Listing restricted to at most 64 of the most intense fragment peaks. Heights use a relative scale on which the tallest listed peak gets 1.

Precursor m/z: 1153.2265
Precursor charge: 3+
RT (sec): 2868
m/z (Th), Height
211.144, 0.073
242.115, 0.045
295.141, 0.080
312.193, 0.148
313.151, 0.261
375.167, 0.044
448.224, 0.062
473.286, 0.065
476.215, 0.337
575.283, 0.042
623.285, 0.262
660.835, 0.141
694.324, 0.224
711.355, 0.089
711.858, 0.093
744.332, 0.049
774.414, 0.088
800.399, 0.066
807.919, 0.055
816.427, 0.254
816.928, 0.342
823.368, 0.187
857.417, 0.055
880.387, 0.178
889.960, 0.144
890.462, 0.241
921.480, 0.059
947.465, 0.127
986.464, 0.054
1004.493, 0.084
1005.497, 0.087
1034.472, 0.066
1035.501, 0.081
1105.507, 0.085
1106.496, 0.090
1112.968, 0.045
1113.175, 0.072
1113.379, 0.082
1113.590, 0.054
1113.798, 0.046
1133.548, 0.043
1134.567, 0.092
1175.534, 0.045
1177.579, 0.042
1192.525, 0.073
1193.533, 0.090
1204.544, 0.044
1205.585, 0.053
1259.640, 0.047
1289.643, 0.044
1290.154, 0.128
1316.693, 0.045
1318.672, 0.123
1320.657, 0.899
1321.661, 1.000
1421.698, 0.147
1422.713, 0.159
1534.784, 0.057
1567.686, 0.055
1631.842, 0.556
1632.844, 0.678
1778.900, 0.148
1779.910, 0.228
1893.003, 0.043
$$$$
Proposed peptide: [+26.0157]-GGTAYFAEGPGASPNYIFPLTPSTNFSVDNLAR (0.90)
Mass error: -1.4 ppm | Bond coverage: 18 of 32 | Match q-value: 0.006 | Protein match: Periplasmic oligopeptide-binding protein (oppA, A0A0D8FXN5) | Location: 56-88 | Measured neutral mass: 3456.658 Da | Residues the ladder does not order: G1-T3, P10-G11, P14-I17, P22-N25, S27-D29, N30-R33
Explained peaks: int. PL at 211.144, b3 at 242.115, b4-H2O at 295.141, int. PLT at 312.193, b4 at 313.151, int. PNY at 375.167, a5 at 448.224, y4 at 473.286, b5 at 476.215, b6 at 623.285, y12++ at 660.835, b7 at 694.324, y13++ at 711.355, y13++ isotope at 711.858, y7 at 774.414, y15-NH3++ at 807.919, y15++ at 816.427, y15++ isotope at 816.928, b8 at 823.368, b9 at 880.387, y16++ at 889.960, y16++ isotope at 890.462, y8 at 921.480, b11 at 1034.472, b12 at 1105.507, b13 at 1192.525, b13 isotope at 1193.533, y11-H2O at 1205.585, y24++ at 1289.643, y24++ isotope at 1290.154, y12 at 1320.657, y12 isotope at 1321.661, y13 at 1421.698, y13 isotope at 1422.713, y14 at 1534.784, y15 at 1631.842, y15 isotope at 1632.844, y16 at 1778.900, y16 isotope at 1779.910

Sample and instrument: The material is from Ferrimicrobium acidiphilum DSM 19497. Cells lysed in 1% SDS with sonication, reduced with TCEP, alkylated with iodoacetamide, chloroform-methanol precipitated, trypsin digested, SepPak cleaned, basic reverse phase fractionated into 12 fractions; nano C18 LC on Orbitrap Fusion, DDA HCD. Recorded for this sample: strain: DSM 19497; material: cells. Proteins were cut into peptides with trypsin. Which instrument and fragmentation? Orbitrap Fusion and HCD.